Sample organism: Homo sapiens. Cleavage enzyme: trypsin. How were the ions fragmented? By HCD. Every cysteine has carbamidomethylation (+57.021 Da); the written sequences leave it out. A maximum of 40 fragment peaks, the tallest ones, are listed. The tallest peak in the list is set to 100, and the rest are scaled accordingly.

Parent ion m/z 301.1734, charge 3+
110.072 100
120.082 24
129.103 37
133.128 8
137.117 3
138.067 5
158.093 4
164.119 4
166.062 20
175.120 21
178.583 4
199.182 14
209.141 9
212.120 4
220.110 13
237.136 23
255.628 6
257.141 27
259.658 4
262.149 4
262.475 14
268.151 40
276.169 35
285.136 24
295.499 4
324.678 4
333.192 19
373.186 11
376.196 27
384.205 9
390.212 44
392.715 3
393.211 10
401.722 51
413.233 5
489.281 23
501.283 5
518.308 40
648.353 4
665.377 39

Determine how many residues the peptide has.
A total of 7 residues.

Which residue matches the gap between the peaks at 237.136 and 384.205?
The distance between the peaks is 147.069, which fits the residue mass of phenylalanine (F), 147.068.

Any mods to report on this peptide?
No.

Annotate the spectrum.
175.120 (y1); 276.169 (y2); 390.212 (y3); 518.308 (y4); 259.658 (y4^2+); 665.377 (y5); 333.192 (y5^2+); 401.722 (y6^2+); 268.151 (y6^3+); 237.136 (b2); 384.205 (b3); 158.093 (y1-NH3); 373.186 (y3-NH3); 501.283 (y4-NH3); 648.353 (y5-NH3); 324.678 (y5-NH3^2+); 392.715 (y6-H2O^2+); 393.211 (y6-NH3^2+); 209.141 (a2); 295.499 (prec-NH3^3+); 257.141 (internal HF-CO); 285.136 (internal HF); 413.233 (internal HFK); 110.072 (immonium H); 120.082 (immonium F)

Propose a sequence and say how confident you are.
VHFKNTR
Confidence: firm, 99%
Close rivals: none